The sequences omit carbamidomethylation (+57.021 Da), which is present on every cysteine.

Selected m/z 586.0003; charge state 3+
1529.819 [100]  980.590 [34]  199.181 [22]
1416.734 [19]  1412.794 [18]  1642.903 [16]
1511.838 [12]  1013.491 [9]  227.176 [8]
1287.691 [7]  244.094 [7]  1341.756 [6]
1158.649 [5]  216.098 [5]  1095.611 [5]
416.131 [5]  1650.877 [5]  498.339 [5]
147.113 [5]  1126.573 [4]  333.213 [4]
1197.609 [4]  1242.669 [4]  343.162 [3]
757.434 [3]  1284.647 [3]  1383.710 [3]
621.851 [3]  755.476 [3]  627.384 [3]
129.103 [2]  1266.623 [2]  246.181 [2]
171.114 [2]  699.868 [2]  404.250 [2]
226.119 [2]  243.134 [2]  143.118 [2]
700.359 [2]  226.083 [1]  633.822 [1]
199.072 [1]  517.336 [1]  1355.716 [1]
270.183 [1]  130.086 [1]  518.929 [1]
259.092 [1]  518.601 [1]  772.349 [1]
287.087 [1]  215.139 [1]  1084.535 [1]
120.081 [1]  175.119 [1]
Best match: LILEEERDLQLASVK
Chance of being right: 99%
Monoisotopic mass: 1754.9778 Da
Bond coverage: 10 of 14
Organism: Trichoplusia ni
Measured neutral mass: 1754.979 Da
Residues the ladder does not order: E6-Q10
Assignments:
147.113	y1
246.181	y2
333.213	y3
404.250	y4
517.336	y5
1158.649	y10
1287.691	y11
1416.734	y12
1529.819	y13
1642.903	y14
227.176	b2
129.103	y1-H2O
130.086	y1-NH3
627.384	y6-H2O
699.868	y12-H2O²⁺
700.359	y12-NH3²⁺
199.181	a2
215.139	int LE-CO
243.134	int LE
259.092	int EE

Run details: Species listed for the study: Spodoptera frugiperda and Trichoplusia ni. Experimental condition: strain: High Five; material: cells; extract: tryptic peptides, high pH reversed-phase prefractionated; method: MaxQuant Andromeda peak list, HCD FTMS. Peptides were generated by digestion with trypsin. Multiply charged fragments may be listed at their singly charged m/z, since the data were charge-deconvoluted.